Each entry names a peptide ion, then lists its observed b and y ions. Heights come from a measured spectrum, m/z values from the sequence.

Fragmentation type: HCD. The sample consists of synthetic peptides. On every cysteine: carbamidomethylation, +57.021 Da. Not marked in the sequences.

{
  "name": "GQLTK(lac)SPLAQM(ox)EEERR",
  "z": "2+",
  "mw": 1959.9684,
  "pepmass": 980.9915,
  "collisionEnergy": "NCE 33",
  "msms": [[175.119,1.00,"y1"],[186.087,0.70,"b2"],[299.171,0.28,"b3"],[331.220,0.41,"y2"],[400.219,0.24,"b4"],[460.263,0.34,"y3"],[600.335,0.14,"b5"],[681.328,0.19,"y11^2"],[687.367,0.16,"b6"],[1274.616,0.26,"y10"]]
}

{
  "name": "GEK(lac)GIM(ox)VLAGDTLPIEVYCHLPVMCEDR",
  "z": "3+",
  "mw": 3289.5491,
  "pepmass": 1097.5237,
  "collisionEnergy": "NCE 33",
  "msms": [[175.119,1.00,"y1"],[187.071,0.07,"b2"],[387.187,0.25,"b3"],[419.188,0.16,"y3"],[444.209,0.20,"b4"],[557.293,0.10,"b5"],[704.328,0.05,"b6"],[1124.016,0.08,"y18^2"]]
}

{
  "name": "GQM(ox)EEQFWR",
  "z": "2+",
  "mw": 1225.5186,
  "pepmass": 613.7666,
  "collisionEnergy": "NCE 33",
  "msms": [[175.119,0.70,"y1"],[186.087,0.54,"b2"],[333.123,0.12,"b3"],[361.198,0.43,"y2"],[508.267,0.51,"y3"],[521.227,0.07,"y7^2"],[591.208,0.05,"b5"],[636.325,0.65,"y4"],[765.368,0.73,"y5"],[894.410,1.00,"y6"],[1041.446,0.62,"y7"]]
}

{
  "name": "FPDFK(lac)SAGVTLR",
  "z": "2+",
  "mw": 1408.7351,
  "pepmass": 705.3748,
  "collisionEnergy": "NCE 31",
  "msms": [[175.119,0.65,"y1"],[245.128,0.31,"b2"],[288.203,0.18,"y2"],[352.208,0.04,"y7^2"],[360.155,0.73,"b3"],[389.251,0.18,"y3"],[488.319,0.04,"y4"],[507.224,0.06,"b4"],[525.801,0.06,"y9^2"],[545.341,0.37,"y5"],[616.378,0.51,"y6"],[631.841,0.65,"y11^2"],[703.410,1.00,"y7"],[707.340,0.15,"b5"],[794.372,0.05,"b6"],[865.409,0.10,"b7"],[903.526,0.76,"y8"],[922.430,0.13,"b8"],[1021.499,0.02,"b9"],[1050.594,0.43,"y9"],[1122.547,0.01,"b10"],[1165.621,0.65,"y10"],[1235.631,0.03,"b11"],[1262.674,0.06,"y11"]]
}

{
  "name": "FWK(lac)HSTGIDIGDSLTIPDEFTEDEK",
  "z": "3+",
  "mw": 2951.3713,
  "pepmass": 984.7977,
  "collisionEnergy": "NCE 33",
  "msms": [[147.113,0.10,"y1"],[276.155,0.09,"y2"],[391.182,0.06,"y3"],[520.225,0.06,"y4"],[534.271,0.06,"b3"],[555.235,0.15,"y9^2"],[572.775,0.14,"b9^2"],[621.273,0.18,"y5"],[671.330,0.09,"b4"],[768.341,0.05,"y6"],[859.410,0.05,"b6"],[897.384,0.11,"y7"],[916.431,0.05,"b7"],[1012.411,0.08,"y8"],[1029.515,0.14,"b8"],[1109.463,1.00,"y9"],[1144.542,0.24,"b9"],[1166.560,0.05,"b20^2"],[1222.547,0.13,"y10"],[1257.626,0.13,"b10"],[1323.595,0.15,"y11"],[1436.679,0.05,"y12"]]
}

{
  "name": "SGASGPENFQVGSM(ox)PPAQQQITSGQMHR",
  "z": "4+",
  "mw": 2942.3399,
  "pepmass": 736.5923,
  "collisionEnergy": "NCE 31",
  "msms": [[145.061,0.11,"b2"],[156.593,0.01,"y2^2"],[175.119,0.13,"y1"],[216.098,0.12,"b3"],[239.115,0.01,"y6^3"],[303.130,0.05,"b4"],[312.178,0.04,"y2"],[314.653,0.01,"y5^2"],[353.178,0.01,"y9^3"],[358.169,0.03,"y6^2"],[360.151,0.03,"b5"],[408.693,0.03,"y7^2"],[443.218,0.04,"y3"],[494.581,0.01,"y13^3"],[526.932,0.04,"y14^3"],[529.264,0.02,"y9^2"],[571.277,0.01,"y4"],[575.943,0.02,"y15^3"],[586.247,0.07,"b7"],[593.293,0.01,"y10^2"],[628.298,0.06,"y5"],[656.984,0.01,"y18^3"],[657.323,0.01,"y11^2"],[692.841,0.01,"y12^2"],[700.290,0.05,"b8"],[715.330,0.13,"y6"],[741.368,0.11,"y13^2"],[789.894,1.00,"y14^2"],[816.378,0.24,"y7"],[847.358,0.05,"b9"],[863.412,0.04,"y15^2"],[881.080,0.01,"y24^3"],[906.928,0.01,"y16^2"],[910.090,0.01,"y25^3"],[929.462,0.06,"y8"],[935.438,0.09,"y17^2"],[975.417,0.07,"b10"],[984.973,0.03,"y18^2"],[1057.521,0.07,"y9"],[1074.485,0.02,"b11"],[1122.536,0.01,"y20^2"],[1131.506,0.01,"b12"],[1179.557,0.01,"y21^2"],[1185.579,0.03,"y10"],[1218.539,0.01,"b13"],[1313.638,0.01,"y11"],[1365.574,0.01,"b14"],[1384.675,0.01,"y12"],[1481.728,0.02,"y13"],[1578.781,0.02,"y14"],[1630.717,0.01,"b17"]]
}

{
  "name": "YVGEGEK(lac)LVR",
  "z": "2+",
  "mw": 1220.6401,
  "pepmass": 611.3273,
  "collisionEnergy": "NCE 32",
  "msms": [[175.119,0.13,"y1"],[263.139,0.18,"b2"],[274.187,0.05,"y2"],[320.160,0.04,"b3"],[358.719,0.01,"y5^2"],[387.229,0.01,"y6^2"],[387.271,0.02,"y3"],[449.203,0.01,"b4"],[451.751,0.01,"y7^2"],[480.261,0.01,"y8^2"],[524.271,0.01,"b9^2"],[529.796,0.01,"y9^2"],[587.388,0.07,"y4"],[716.430,0.03,"y5"],[773.452,0.26,"y6"],[902.494,0.05,"y7"],[959.516,1.00,"y8"],[1047.536,0.01,"b9"],[1058.584,0.06,"y9"]]
}